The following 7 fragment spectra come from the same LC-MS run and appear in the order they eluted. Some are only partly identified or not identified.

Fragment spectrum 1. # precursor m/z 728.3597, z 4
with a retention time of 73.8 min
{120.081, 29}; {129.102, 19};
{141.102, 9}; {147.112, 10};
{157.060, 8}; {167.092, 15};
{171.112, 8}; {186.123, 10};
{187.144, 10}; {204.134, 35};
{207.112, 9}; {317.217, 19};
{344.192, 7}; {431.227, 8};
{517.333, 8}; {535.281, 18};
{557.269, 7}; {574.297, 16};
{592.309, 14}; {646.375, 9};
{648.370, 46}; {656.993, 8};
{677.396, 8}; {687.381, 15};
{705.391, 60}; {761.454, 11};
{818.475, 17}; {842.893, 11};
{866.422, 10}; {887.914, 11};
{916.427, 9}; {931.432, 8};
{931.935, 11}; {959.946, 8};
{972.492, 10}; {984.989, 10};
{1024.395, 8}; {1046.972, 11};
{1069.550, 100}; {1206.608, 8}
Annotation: y1 = 147.112; y2 = 204.134; y3 = 317.217; y5 = 517.333; y6 = 646.375; y9 = 972.492; y10 = 1069.550; y10²⁺ = 535.281; y11 = 1206.608; y15²⁺ = 887.914; y16²⁺ = 931.432; y19²⁺ = 1046.972; b1 = 186.123; b3 = 344.192; b5 = 592.309; b6 = 705.391; b7 = 818.475; y1-H2O = 129.102; b2-H2O²⁺ = 120.081; b5-H2O = 574.297; b6-H2O = 687.381; a6 = 677.396; internal IG = 171.112; y16²⁺ M+1 = 931.935
Proposed peptide: [Carbamidomethyl]-KASFTLIGSSSFEEYHPPNDESLLGK
How sure: 0.45
Next best: K[Carbamidomethyl]ASFTLIGSSSFEEYHPPNDESLLGK (0.25); something else (0.30)
The doubt is over which residue is modified.

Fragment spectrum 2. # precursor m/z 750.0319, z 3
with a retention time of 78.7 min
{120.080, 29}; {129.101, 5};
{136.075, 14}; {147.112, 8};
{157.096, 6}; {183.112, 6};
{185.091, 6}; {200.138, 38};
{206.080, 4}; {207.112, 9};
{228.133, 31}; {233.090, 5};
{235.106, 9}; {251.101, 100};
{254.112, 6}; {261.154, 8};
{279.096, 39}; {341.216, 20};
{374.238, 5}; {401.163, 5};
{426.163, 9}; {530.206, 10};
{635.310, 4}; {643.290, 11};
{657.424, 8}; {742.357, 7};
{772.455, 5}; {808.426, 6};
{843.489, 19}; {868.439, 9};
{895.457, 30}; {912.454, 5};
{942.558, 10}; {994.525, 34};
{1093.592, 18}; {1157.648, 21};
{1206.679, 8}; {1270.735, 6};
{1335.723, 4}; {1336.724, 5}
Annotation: y1 = 147.112; y2 = 261.154; y3 = 374.238; y7 = 808.426; y8 = 895.457; y9 = 994.525; y10 = 1093.592; y11 = 1206.679; y12 = 1335.723; y16²⁺ = 868.439; b2 = 279.096; b3 = 426.163; y1-H2O = 129.101; a2 = 251.101; internal SP-CO = 157.096; internal SP = 185.091; internal LN-CO = 200.138; internal FS-CO = 207.112; internal LN = 228.133; internal FS = 235.106; internal LLN = 341.216; internal PSSE = 401.163; internal PSSEE = 530.206; internal PSSEEL = 643.290; imm. F = 120.080; imm. Y = 136.075; y12 M+1 = 1336.724
Proposed peptide: DYFSPSSEELVVSSN[Ammonia-loss]HLLNK
How sure: 0.70
Next best: something else (0.30)

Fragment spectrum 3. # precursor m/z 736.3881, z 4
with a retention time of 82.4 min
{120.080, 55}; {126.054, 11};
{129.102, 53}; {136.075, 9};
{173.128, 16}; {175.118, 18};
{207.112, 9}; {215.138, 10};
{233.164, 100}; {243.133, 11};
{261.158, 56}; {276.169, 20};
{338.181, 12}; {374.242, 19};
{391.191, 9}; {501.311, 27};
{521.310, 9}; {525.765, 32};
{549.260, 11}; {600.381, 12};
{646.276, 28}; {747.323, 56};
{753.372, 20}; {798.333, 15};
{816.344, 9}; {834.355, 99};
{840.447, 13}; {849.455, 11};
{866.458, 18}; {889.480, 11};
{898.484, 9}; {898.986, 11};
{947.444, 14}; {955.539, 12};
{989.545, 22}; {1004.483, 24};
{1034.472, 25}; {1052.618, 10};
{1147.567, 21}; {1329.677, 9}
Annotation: y1 = 175.118; y3 = 391.191; y5 = 549.260; y6 = 646.276; y7 = 747.323; y8 = 834.355; y9 = 947.444; y10 = 1034.472; b2 = 261.158; b3 = 374.242; b4 = 521.310; b16²⁺ = 898.484; y8-H2O = 816.344; b15-NH3²⁺ = 840.447; b16-H2O²⁺ = 889.480; b18-H2O²⁺ = 989.545; a2 = 233.164; internal FK = 276.169; imm. F = 120.080; b16²⁺ M+1 = 898.986
Proposed peptide: LFIFKPNSPSILDHSVISISTD[Dehydrated]TGSER
How sure: 0.40
Next best: something else (0.60)

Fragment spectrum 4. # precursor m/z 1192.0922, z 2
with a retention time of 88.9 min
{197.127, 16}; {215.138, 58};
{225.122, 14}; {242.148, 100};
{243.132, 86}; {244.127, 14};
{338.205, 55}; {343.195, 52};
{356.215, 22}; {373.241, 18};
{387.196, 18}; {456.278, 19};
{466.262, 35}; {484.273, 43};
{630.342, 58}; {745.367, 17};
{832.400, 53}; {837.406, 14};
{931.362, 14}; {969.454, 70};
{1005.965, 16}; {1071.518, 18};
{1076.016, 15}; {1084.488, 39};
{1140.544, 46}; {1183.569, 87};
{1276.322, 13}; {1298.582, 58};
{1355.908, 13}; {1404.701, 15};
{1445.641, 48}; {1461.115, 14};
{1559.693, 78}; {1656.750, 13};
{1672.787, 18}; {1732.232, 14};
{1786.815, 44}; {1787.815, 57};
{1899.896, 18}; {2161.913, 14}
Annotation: y2 = 244.127; y3 = 343.195; y4 = 456.278; y6 = 630.342; y7 = 745.367; y8 = 832.400; y9 = 969.454; y10 = 1084.488; y11 = 1183.569; y12 = 1298.582; y13 = 1445.641; y14 = 1559.693; y15 = 1672.787; y16 = 1786.815; y17 = 1899.896; b2 = 243.132; b3 = 356.215; b4 = 484.273; y18-NH3²⁺ = 1005.965; b2-H2O = 225.122; b3-H2O = 338.205; b4-H2O = 466.262; a2 = 215.138; internal LQ = 242.148; y16 M+1 = 1787.815
Proposed peptide: EILQLNLNFDVDHSDSSLVD[Dehydrated]K
How sure: 0.90
Molecular formula: C104H163N27O37 | Monoisotopic mass: 2382.1703 Da

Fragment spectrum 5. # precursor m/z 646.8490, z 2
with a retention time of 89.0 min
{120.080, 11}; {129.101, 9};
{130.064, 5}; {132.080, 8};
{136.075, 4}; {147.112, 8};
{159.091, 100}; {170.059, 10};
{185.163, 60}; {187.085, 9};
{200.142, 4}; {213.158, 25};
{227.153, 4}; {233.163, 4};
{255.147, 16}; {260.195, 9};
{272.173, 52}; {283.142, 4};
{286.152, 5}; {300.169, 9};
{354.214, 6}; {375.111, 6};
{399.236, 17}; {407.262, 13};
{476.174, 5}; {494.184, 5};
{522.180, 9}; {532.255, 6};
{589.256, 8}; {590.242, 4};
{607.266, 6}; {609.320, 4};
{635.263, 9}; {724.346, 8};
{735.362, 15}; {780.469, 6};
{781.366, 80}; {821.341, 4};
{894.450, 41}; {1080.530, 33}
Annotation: y1 = 147.112; y2 = 260.195; y3 = 407.262; y5 = 609.320; y6 = 724.346; y7 = 781.366; y8 = 894.450; y9 = 1080.530; b2 = 213.158; b3 = 399.236; y1-H2O = 129.101; y9-NH3²⁺ = 532.255; a2 = 185.163; internal WI-CO = 272.173; internal VW = 286.152; internal WI = 300.169; internal GS[Formyl]SD = 375.111; imm. F = 120.080; imm. W = 159.091
Proposed peptide: LVWIGS[Formyl]SDFLK
How sure: 0.70
Next best: LVWIGSS[Formyl]DFLK (0.20)
The doubt is over which residue is modified.

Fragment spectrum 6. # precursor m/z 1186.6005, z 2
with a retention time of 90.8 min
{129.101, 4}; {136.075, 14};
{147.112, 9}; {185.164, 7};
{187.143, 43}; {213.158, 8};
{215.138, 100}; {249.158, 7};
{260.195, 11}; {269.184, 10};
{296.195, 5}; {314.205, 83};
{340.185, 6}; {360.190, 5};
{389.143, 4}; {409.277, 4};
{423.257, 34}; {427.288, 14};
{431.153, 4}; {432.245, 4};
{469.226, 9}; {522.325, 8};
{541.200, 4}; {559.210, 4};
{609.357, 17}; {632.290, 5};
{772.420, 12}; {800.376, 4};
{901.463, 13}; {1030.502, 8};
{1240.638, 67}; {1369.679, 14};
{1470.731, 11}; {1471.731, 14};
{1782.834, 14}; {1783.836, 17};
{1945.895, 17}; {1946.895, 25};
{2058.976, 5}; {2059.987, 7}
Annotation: y1 = 147.112; y2 = 260.195; y3 = 423.257; y4 = 522.325; y5 = 609.357; y6 = 772.420; y7 = 901.463; y8 = 1030.502; y10 = 1240.638; y11 = 1369.679; y12 = 1470.731; y15 = 1782.834; y16 = 1945.895; y17 = 2058.976; b2 = 215.138; b3 = 314.205; b4 = 427.288; b13 = 1471.731; y1-H2O = 129.101; b3-H2O = 296.195; b4-H2O = 409.277; a2 = 187.143; internal LV-CO = 185.164; internal LV = 213.158; internal EPL = 340.185; internal YD[Dehydrated]Q = 389.143; internal EPLE = 469.226; internal PLEEY = 632.290; imm. Y = 136.075; y15 M+1 = 1783.836; y16 M+1 = 1946.895; y17 M+1 = 2059.987
Proposed peptide: TLVLYD[Dehydrated]QSTEPLEEYSVYLK
How sure: 0.80
Next best: TLVLYDQS[Dehydrated]TEPLEEYSVYLK (0.10); something else (0.10)
The doubt is over which residue is modified.

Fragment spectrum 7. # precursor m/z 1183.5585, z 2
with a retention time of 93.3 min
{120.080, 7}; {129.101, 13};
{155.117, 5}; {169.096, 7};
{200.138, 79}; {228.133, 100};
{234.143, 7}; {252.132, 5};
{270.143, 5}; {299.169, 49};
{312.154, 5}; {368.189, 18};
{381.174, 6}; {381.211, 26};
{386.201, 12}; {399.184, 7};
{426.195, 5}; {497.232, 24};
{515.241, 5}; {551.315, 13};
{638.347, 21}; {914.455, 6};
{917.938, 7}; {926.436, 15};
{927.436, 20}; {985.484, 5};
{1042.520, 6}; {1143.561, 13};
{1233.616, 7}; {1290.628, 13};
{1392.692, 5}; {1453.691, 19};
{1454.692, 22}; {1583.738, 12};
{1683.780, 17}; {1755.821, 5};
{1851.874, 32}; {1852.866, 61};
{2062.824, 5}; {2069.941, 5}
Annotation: y2 = 234.143; y3 = 381.211; y5 = 551.315; y6 = 638.347; y9 = 1042.520; y10 = 1143.561; y11 = 1290.628; y12 = 1453.691; y14 = 1683.780; y16 = 1851.874; y16²⁺ = 926.436; b2 = 228.133; b3 = 299.169; b4 = 386.201; b5 = 515.241; y1-H2O = 129.101; b4-H2O = 368.189; b5-H2O = 497.232; a2 = 200.138; internal PA = 169.096; internal PAT-H2O = 252.132; internal PAT = 270.143; internal EPAT = 399.184; imm. F = 120.080; y12 M+1 = 1454.692; y16 M+1 = 1852.866
Proposed peptide: NIASEPATEYFTAFE[Carbamidomethyl]SGIFSK
How sure: 0.40
Next best: something else (0.60)

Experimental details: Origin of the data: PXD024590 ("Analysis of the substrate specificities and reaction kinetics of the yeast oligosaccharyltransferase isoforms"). Source species: Saccharomyces cerevisiae. The sample: strain: BY4742 derivative; material: purified oligosaccharyltransferase complex; genotype: OST3 complex only (ost6 deletion, OST3 overexpression, OST4-1D4 tag); extract: tryptic peptides, EndoH deglycosylated. The protease used was trypsin. Setup: Q Exactive, HCD.